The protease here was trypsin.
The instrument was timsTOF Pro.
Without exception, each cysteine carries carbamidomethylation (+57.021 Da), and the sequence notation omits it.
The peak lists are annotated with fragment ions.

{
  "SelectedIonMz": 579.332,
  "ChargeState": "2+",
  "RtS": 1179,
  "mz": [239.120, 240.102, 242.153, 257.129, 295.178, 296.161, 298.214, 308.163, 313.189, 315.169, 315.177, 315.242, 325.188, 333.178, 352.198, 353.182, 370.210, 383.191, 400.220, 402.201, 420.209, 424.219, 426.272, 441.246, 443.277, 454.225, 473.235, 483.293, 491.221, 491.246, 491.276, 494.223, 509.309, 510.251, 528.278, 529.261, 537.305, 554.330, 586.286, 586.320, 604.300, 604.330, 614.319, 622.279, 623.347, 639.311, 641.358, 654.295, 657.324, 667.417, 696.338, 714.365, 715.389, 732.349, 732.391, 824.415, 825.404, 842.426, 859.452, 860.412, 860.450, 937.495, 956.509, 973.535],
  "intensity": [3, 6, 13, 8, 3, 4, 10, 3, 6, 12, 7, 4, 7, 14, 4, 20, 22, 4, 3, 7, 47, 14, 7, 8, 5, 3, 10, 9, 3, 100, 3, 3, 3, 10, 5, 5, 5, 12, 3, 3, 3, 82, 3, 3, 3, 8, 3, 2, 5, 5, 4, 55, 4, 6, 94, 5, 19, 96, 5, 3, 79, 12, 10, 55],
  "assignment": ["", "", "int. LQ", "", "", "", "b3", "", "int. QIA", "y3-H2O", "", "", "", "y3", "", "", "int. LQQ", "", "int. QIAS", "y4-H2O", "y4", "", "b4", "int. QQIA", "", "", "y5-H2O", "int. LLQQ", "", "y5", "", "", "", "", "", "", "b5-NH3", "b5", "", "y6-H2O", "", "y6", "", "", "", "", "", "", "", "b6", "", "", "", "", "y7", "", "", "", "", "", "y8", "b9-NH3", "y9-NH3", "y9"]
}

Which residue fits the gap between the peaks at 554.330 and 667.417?
The gap is 113.087, which matches leucine or isoleucine (L/I), residue mass 113.084.

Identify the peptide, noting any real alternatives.
ALLQQIASEGK
Reliability: firm, 99%
Also possible: -

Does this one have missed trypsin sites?
No.